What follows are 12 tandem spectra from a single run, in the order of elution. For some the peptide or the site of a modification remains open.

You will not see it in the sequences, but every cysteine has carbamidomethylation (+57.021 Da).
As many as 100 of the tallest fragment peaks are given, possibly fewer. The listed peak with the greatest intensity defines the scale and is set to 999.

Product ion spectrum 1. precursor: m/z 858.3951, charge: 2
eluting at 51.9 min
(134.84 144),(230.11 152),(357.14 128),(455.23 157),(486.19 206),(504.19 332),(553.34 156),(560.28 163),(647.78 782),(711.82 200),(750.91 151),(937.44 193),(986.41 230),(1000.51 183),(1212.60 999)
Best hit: GTEDTPDNRPQTQISG
ID confidence: 60%
Fragment ions:
  230.11 internal QT
  486.19 b5-H2O
  504.19 b5
  647.78 b12-H2O²⁺
  711.82 b13-H2O²⁺
  986.41 b9
  1000.51 y9
  1212.60 y11

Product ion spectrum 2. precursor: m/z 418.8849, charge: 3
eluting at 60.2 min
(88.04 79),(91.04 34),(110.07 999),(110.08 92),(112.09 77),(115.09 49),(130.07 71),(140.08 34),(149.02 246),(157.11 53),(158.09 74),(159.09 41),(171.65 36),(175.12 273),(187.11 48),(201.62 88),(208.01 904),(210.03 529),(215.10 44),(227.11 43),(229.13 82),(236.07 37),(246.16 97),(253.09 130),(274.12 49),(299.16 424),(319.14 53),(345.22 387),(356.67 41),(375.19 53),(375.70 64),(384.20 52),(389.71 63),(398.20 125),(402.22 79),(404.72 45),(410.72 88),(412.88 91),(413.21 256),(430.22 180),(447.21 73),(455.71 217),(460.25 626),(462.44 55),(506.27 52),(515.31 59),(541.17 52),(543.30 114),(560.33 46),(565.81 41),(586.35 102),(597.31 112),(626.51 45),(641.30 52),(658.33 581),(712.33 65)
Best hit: RSWLDHDVAR
ID confidence: 99%
Modified residues: none | Share of listed intensity explained: 65% | Bonds covered: 7 of 9
Fragment ions:
  88.04 imm. D
  110.07 imm. H
  112.09 imm. R-NH3
  157.11 y1-H2O
  158.09 y1-NH3
  159.09 imm. W
  175.12 y1
  187.11 internal DV-CO
  215.10 internal DV
  227.11 b2-NH3
  229.13 y2-NH3
  246.16 y2
  253.09 internal DH
  274.12 internal SW
  299.16 y5²⁺
  345.22 y3
  356.67 y6²⁺
  398.20 b6²⁺
  402.22 a3
  412.88 precursor-H2O³⁺
  413.21 y7²⁺
  430.22 b3
  455.71 b7²⁺
  460.25 y4
  515.31 a4
  543.30 b4
  597.31 y5
  641.30 b5-NH3
  658.33 b5
  712.33 y6

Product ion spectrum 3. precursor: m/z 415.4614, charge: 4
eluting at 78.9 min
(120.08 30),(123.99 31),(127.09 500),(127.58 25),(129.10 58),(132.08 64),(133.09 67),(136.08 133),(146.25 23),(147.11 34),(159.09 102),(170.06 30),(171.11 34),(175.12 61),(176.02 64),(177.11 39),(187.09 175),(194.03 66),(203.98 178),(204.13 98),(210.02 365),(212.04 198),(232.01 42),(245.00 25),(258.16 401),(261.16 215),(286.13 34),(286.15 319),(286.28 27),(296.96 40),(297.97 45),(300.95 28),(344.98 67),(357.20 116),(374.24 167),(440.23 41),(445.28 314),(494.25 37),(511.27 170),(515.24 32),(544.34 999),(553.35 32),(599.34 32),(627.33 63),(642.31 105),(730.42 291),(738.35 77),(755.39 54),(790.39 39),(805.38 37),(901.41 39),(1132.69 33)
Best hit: VQLRPMEYMAQHR
ID confidence: 90%
Modified residues: none | Share of listed intensity explained: 9% | Bonds covered: 5 of 12
Fragment ions:
  136.08 imm. Y
  175.12 y1
  440.23 y3
  494.25 y4-NH3
  511.27 y4
  642.31 y5
  805.38 y6

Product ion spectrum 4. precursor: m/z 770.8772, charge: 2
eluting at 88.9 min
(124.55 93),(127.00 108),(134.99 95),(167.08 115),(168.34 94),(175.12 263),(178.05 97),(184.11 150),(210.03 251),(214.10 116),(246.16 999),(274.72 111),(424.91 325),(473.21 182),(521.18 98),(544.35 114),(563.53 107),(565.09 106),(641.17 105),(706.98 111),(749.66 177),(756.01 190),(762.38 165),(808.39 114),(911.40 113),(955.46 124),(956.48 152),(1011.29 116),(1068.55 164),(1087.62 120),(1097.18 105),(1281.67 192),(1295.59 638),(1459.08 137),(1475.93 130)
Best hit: SGRGDLFFVNSDAR
ID confidence: 90%
Modified residues: none | Share of listed intensity explained: 40% | Bonds covered: 5 of 13
Fragment ions:
  175.12 y1
  246.16 y2
  473.21 b5
  808.39 y7
  955.46 y8
  1068.55 y9
  1295.59 b12

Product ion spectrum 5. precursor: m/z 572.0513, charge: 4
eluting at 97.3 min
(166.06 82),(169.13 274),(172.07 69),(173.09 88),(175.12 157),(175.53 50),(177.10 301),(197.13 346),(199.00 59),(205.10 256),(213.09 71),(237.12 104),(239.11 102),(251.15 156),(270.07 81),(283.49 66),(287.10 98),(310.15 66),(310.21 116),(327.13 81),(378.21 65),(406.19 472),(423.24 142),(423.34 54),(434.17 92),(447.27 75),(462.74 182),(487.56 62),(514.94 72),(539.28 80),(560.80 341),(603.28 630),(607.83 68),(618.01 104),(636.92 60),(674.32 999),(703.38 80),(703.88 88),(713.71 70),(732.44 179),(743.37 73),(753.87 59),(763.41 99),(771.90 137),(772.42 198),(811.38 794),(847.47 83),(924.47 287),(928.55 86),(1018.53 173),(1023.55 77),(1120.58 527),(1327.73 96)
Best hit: FGNDPVLHTALPVIHAGQNER
ID confidence: 99%
Modified residues: none | Share of listed intensity explained: 80% | Bonds covered: 10 of 20
Fragment ions:
  169.13 internal PV-CO
  172.07 internal GN
  173.09 internal TA
  175.12 y1
  177.10 a2
  197.13 internal PV
  205.10 b2
  213.09 internal DP
  239.11 internal HT
  251.15 internal LH
  287.10 internal GND
  310.15 internal HTA
  310.21 internal PVL
  327.13 internal NDP
  406.19 y7²⁺
  423.24 internal LHTA
  434.17 b4
  447.27 internal PVLH
  462.74 y8²⁺
  514.94 y14³⁺
  560.80 y10²⁺
  603.28 y5
  618.01 y17³⁺
  674.32 y6
  703.38 y13²⁺
  703.88 y13²⁺ M+1
  743.37 b7
  763.41 y14-NH3²⁺
  771.90 y14²⁺
  811.38 y7
  924.47 y8
  1120.58 y10

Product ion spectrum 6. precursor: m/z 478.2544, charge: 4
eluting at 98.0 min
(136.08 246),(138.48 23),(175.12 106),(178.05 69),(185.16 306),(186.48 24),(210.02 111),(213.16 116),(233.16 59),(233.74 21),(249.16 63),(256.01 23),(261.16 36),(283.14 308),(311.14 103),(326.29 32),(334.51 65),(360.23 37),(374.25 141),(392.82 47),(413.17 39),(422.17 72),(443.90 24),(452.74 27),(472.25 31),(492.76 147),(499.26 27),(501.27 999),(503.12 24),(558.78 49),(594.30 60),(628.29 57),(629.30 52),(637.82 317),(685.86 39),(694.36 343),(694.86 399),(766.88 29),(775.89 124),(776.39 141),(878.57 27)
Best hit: VLFYLSADPQRMDKAR
ID confidence: 99%
Modified residues: none | Share of listed intensity explained: 87% | Bonds covered: 10 of 15
Fragment ions:
  136.08 imm. Y
  175.12 y1
  185.16 a2
  213.16 b2
  233.16 internal LF-CO
  261.16 internal LF
  283.14 internal FY-CO
  311.14 internal FY
  334.51 y8³⁺
  360.23 b3
  374.25 y3
  452.74 y7²⁺
  472.25 y4-NH3
  492.76 y8-NH3²⁺
  501.27 y8²⁺
  558.78 y9²⁺
  594.30 y10²⁺
  628.29 internal PQRMD
  629.30 y11-NH3²⁺
  637.82 y11²⁺
  694.36 y12²⁺
  694.86 y12²⁺ M+1
  766.88 y13-H2O²⁺
  775.89 y13²⁺
  776.39 y13²⁺ M+1

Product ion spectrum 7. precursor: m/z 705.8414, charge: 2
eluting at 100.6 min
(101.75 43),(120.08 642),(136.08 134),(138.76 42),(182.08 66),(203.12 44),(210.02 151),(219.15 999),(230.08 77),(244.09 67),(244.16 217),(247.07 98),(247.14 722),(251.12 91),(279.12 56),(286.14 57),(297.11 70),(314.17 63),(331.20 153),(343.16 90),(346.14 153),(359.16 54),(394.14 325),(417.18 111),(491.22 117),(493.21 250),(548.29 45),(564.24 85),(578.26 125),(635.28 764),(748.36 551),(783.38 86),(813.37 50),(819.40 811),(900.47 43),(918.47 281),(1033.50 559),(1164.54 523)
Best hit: VFMDVAIGSCSPK
ID confidence: 99%
Modified residues: only the fixed ones | Share of listed intensity explained: 87% | Bonds covered: 10 of 12
Fragment ions:
  120.08 imm. F
  219.15 a2
  244.16 y2
  247.07 internal MD
  247.14 b2
  251.12 internal FM-CO
  279.12 internal FM
  286.14 internal DVA
  314.17 y3-NH3
  331.20 y3
  346.14 internal MDV
  394.14 internal FMD
  417.18 internal MDVA
  491.22 y4
  493.21 b4
  578.26 y5
  635.28 y6
  748.36 y7
  819.40 y8
  900.47 y9-H2O
  918.47 y9
  1033.50 y10
  1164.54 y11

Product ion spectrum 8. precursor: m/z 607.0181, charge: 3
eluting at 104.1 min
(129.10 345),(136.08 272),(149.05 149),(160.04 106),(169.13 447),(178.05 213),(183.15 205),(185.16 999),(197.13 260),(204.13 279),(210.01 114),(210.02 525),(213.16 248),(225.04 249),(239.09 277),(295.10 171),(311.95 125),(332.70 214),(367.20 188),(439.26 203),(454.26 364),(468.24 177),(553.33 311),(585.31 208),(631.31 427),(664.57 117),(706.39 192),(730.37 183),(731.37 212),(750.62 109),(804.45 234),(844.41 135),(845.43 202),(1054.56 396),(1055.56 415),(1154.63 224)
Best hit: LVPVKEVPLNVYTYGK
ID confidence: 99%
Modified residues: none | Share of listed intensity explained: 50% | Bonds covered: 8 of 15
Fragment ions:
  129.10 y1-H2O
  136.08 imm. Y
  185.16 a2
  204.13 y2
  213.16 b2
  367.20 y3
  454.26 internal PVKE
  468.24 y4
  553.33 internal PVKEV
  631.31 y5
  730.37 y6
  844.41 y7
  1054.56 y9
  1055.56 y9 M+1

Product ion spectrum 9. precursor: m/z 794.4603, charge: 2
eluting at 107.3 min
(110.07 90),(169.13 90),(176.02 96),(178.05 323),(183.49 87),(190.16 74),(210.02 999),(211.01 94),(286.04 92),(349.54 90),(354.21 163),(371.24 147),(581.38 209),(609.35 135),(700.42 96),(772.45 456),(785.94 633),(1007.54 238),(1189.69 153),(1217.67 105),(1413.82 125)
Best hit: TAWRELLHPLPVR
ID confidence: 90%
Modified residues: none | Share of listed intensity explained: 44% | Bonds covered: 3 of 12
Fragment ions:
  110.07 imm. H
  354.21 y3-NH3
  371.24 y3
  581.38 y5
  609.35 b10²⁺
  785.94 precursor-NH3²⁺
  1007.54 b8
  1189.69 a10
  1217.67 b10
  1413.82 b12

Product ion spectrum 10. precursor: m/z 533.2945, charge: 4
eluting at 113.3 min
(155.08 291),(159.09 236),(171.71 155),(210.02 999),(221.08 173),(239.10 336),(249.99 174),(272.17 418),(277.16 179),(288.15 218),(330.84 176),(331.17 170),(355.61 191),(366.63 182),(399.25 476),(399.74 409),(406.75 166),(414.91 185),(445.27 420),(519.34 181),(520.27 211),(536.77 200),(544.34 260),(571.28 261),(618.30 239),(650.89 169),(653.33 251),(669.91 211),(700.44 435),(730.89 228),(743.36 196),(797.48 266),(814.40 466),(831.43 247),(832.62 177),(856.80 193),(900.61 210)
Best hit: RMPWTAAKEYVPGVVLNAK
ID confidence: 90%
Modified residues: none | Share of listed intensity explained: 35% | Bonds covered: 8 of 18
Fragment ions:
  159.09 imm. W
  288.15 b2
  399.25 y8²⁺
  445.27 y4
  520.27 internal KEYV
  544.34 y5
  571.28 b4
  700.44 y7
  743.36 b6
  797.48 y8
  814.40 b7

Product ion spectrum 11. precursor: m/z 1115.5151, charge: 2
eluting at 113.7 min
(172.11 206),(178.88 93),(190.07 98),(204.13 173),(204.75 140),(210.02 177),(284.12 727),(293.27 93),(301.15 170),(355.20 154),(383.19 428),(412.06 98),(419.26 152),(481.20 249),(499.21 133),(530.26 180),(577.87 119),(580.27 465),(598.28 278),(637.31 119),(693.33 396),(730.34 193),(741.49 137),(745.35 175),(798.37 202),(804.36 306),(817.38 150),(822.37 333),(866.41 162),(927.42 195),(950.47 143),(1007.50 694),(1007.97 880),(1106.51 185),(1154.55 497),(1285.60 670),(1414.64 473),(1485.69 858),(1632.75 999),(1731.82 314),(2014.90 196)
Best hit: GGTPGEVFAEMFGKEGGCSKGK
ID confidence: 99%
Modified residues: only the fixed ones | Share of listed intensity explained: 86% | Bonds covered: 13 of 21
Fragment ions:
  204.13 y2
  284.12 internal PGE
  383.19 internal PGEV
  419.26 y4
  481.20 b6-H2O
  499.21 b6
  530.26 internal PGEVF
  580.27 b7-H2O
  598.28 b7
  693.33 y7
  745.35 b8
  798.37 b9-H2O
  804.36 y8-H2O
  817.38 b17-H2O²⁺
  822.37 y8
  866.41 y16²⁺
  927.42 b10-H2O
  950.47 y9
  1007.50 y10
  1007.97 y19²⁺
  1106.51 precursor-H2O²⁺
  1154.55 y11
  1285.60 y12
  1414.64 y13
  1485.69 y14
  1632.75 y15
  1731.82 y16
  2014.90 y19

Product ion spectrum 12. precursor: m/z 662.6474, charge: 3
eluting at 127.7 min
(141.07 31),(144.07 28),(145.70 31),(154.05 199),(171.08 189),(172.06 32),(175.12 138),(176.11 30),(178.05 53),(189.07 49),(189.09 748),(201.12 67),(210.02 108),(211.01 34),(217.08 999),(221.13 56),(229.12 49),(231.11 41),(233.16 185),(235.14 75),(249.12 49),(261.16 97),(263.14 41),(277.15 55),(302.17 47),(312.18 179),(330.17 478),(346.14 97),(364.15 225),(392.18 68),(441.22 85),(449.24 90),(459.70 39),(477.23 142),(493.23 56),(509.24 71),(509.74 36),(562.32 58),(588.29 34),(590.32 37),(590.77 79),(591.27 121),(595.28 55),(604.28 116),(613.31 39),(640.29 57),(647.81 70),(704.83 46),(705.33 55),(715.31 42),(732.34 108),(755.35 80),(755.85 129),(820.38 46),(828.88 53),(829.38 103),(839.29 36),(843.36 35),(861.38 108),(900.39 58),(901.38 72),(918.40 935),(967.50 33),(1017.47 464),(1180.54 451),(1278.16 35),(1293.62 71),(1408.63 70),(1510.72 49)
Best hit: SELFTDIYVGEQYEHR
ID confidence: 99%
Modified residues: none | Share of listed intensity explained: 83% | Bonds covered: 14 of 15
Fragment ions:
  175.12 y1
  189.09 a2
  201.12 internal DI-CO
  217.08 b2
  221.13 internal FT-CO
  229.12 internal DI
  231.11 internal FT-H2O
  233.16 internal LF-CO
  235.14 internal YV-CO
  249.12 internal FT
  261.16 internal LF
  263.14 internal YV
  277.15 internal IY
  302.17 a3
  312.18 y2
  330.17 b3
  346.14 internal FTD-H2O
  364.15 internal FTD
  392.18 internal DIY
  441.22 y3
  449.24 a4
  459.70 y7²⁺
  477.23 b4
  493.23 internal TDIY
  509.24 y8²⁺
  590.77 y9²⁺
  604.28 y4
  704.83 y11²⁺
  705.33 y11²⁺ M+1
  715.31 y5-NH3
  732.34 y5
  755.35 y12²⁺
  755.85 y12²⁺ M+1
  828.88 y13²⁺
  829.38 y13²⁺ M+1
  861.38 y6
  900.39 y7-H2O
  901.38 y7-NH3
  918.40 y7
  1017.47 y8
  1180.54 y9
  1293.62 y10
  1408.63 y11

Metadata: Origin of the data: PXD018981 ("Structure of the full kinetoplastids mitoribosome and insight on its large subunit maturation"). The study's record names Leishmania tarentolae and Trypanosoma cruzi cruzi. Proteins precipitated in cold ammonium acetate/methanol, digested with trypsin, analysed by nanoLC-MS/MS on a Q Exactive Plus with EASY-nanoLC 1000, label-free. Enzyme: trypsin.